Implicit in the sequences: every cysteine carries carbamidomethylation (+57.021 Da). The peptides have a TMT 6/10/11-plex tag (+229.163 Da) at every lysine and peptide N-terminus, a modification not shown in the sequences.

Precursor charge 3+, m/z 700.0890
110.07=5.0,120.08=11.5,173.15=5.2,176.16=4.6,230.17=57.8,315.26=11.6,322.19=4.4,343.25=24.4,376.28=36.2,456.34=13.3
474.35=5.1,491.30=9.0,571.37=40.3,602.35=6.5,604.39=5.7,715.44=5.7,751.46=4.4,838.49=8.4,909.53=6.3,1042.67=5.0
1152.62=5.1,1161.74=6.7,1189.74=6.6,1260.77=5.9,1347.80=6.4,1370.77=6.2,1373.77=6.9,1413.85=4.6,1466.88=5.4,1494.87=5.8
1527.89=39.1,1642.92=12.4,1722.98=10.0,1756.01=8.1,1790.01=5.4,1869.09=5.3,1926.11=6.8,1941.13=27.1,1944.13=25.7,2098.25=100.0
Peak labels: 376.28 -> y1+; 491.30 -> y2+; 604.39 -> y3+; 751.46 -> y4+; 838.49 -> y5+; 909.53 -> y6+; 1413.85 -> y8+; 1527.89 -> y9+; 1642.92 -> y10+; 1756.01 -> y11+; 343.25 -> b1+; 456.34 -> b2+; 571.37 -> b3+; 1042.67 -> b5+; 1189.74 -> b6+; 1260.77 -> b7+; 1347.80 -> b8+; 1494.87 -> b9+; 1722.98 -> b11+; 315.26 -> a1+; 1161.74 -> a6+; 1466.88 -> a9+; 2098.25 -> parent+; 120.08 -> F immonium; 230.17 -> intact tag
Peptide candidates:
#1 LLN(deam)NKFASFIDK, probability 95%
Mods: deamidation on N3
Elemental formula: C90[13C]12H163N18[15N]3O25
Precursor mass error: +0.4 ppm
Intensity explained: 78%
Cleavages seen: 11 of 11
Source protein: Keratin, type II cytoskeletal 4 (KRT4, P19013)
Location: 143-154
Species: Homo sapiens
Precursor neutral mass: 2097.245 Da

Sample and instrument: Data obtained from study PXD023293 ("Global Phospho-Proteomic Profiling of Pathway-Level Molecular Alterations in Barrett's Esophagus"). The sample was taken from Homo sapiens. The sample: material: esophageal biopsy; multiplexed: Barrett's esophagus, paired adjacent normal and non-Barrett's control biopsies. The proteins were cleaved with trypsin. The experiment used Q Exactive HF-X as its mass spectrometer. Charge deconvolution was applied to those fragments whose charge was readable.